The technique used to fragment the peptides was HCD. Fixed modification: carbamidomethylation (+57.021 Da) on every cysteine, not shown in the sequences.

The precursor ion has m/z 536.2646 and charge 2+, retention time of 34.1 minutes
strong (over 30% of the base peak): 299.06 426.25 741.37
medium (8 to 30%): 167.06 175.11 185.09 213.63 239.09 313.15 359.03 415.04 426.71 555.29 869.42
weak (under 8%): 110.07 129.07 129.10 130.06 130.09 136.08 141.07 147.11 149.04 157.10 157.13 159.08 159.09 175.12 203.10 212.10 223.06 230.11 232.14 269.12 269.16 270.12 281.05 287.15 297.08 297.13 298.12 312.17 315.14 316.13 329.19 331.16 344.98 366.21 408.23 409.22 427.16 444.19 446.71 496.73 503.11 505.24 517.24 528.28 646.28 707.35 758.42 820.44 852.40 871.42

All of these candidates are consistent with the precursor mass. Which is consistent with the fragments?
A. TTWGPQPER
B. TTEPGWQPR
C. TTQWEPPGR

(C)
Matching b and y ions: 3 for A, 3 for B and 12 for C.

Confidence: 99%
Assignments:
- y4, 426.25
- y6, 741.37
- y5, 555.29
- y7, 869.42
- b2-H2O, 185.09
- b3-H2O, 313.15
- a2, 175.11
- y4++, 213.63
- y7-NH3, 852.40
- b2, 203.10
- y3, 329.19
- y4-NH3, 409.22
- internal WE-H2O, 298.12
- b3, 331.16
- internal TQ, 230.11
- y4-H2O, 408.23
- b4, 517.24
- internal QW-CO, 287.15
- internal QWE, 444.19
- y3-NH3, 312.17
- b5, 646.28
- y1, 175.12
- internal WE, 316.13
- y2, 232.14
- internal TQ-H2O, 212.10
- internal QW, 315.14
- imm(W), 159.09